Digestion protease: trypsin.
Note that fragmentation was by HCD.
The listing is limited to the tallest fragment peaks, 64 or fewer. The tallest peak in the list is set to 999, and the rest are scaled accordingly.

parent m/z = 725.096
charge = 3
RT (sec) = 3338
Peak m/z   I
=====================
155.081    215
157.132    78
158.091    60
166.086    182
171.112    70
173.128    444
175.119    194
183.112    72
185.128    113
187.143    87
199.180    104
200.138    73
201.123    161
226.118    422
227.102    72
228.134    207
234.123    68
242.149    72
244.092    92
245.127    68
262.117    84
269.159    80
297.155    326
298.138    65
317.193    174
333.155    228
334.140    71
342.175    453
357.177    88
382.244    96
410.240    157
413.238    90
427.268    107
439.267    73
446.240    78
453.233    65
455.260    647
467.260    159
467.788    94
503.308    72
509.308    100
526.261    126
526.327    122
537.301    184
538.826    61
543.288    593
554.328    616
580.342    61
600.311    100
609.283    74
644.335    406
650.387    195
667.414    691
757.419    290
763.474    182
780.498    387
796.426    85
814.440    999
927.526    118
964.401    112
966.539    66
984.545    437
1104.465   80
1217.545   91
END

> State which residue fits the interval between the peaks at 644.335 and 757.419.
The spacing of 113.084 matches leucine or isoleucine (L/I), whose residue mass is 113.084.

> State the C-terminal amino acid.
Arginine, symbol R.

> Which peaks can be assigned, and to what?
814.440 -> y8 | 667.414 -> b6 | 455.260 -> b4 | 554.328 -> b5 | 543.288 -> y5 | 342.175 -> b3 | 984.545 -> y10 | 226.118 -> PGA internal | 644.335 -> y6 | 780.498 -> b7 | 297.155 -> PGAA internal | 757.419 -> y7 | 155.081 -> PG internal | 228.134 -> b2 | 650.387 -> b6-NH3 | 175.119 -> y1 | 537.301 -> b5-NH3 | 763.474 -> b7-NH3 | 317.193 -> y3 | 467.260 -> PGAALG internal | 410.240 -> PGAAL internal | 526.261 -> y5-NH3 | 526.327 -> a5 | 927.526 -> y9 | 185.128 -> AL internal | 427.268 -> a4 | 796.426 -> y8-H2O | 157.132 -> AL-CO internal | 200.138 -> a2 | 227.102 -> PE internal | 242.149 -> ALG internal | 171.112 -> b1 | 966.539 -> y10-H2O | 298.138 -> PEA internal | 158.091 -> y1-NH3

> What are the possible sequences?
(+57.02)-IGNLVLLPGAALGIGLTPEAAR (good)